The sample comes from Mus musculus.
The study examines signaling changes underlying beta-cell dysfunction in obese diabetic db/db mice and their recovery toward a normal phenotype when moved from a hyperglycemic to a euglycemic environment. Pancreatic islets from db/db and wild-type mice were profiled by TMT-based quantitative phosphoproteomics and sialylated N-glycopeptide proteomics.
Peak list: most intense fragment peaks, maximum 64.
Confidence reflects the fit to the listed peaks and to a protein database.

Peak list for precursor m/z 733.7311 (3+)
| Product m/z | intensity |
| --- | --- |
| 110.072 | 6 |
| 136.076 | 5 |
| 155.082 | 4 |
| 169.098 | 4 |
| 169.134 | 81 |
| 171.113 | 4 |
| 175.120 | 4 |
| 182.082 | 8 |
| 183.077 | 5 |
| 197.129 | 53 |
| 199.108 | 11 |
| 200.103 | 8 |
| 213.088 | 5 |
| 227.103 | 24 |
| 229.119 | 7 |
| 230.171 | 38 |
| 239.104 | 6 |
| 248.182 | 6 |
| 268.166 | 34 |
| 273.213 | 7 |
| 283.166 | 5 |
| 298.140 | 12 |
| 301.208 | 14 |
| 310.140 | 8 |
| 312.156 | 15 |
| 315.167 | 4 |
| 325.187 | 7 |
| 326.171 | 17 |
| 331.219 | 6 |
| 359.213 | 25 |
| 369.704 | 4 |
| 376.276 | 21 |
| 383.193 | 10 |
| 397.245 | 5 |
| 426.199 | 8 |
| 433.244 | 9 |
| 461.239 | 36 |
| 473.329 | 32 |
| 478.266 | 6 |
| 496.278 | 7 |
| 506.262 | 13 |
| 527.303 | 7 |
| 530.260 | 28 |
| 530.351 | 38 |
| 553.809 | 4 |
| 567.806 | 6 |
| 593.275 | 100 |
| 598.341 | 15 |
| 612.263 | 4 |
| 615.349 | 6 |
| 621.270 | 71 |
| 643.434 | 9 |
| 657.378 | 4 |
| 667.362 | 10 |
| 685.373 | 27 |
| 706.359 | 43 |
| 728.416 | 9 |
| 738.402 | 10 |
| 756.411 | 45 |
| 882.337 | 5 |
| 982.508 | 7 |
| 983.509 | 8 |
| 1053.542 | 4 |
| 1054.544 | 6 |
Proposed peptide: (+229.16)-EPAASAPEAQAN(+0.98)STLGPK(+229.16) selected as M+1
Posterior probability: 0.70
Also possible: (+229.16)-EPAASAPEAQ(+0.98)ANSTLGPK(+229.16) selected as M+1 (prob. 0.20)
Protein's organism: Mus musculus
Peak assignments, assuming the first: 230.171 whole tag, 268.166 internal LGP, 298.140 internal APE, 331.219 a(1), 359.213 b(1), 376.276 y(1), 426.199 internal PEAQ, 473.329 y(2), 527.303 b(3), 530.351 y(3), 598.341 b(4), 612.263 internal PEAQAN(+0.98), 643.434 y(4), 657.378 a(5), 667.362 b(5)-H2O, 685.373 b(5), 728.416 a(6), 738.402 b(6)-H2O, 756.411 b(6), 982.508 b(8), 983.509 b(8) 13C, 1053.542 b(9), 1054.544 b(9) 13C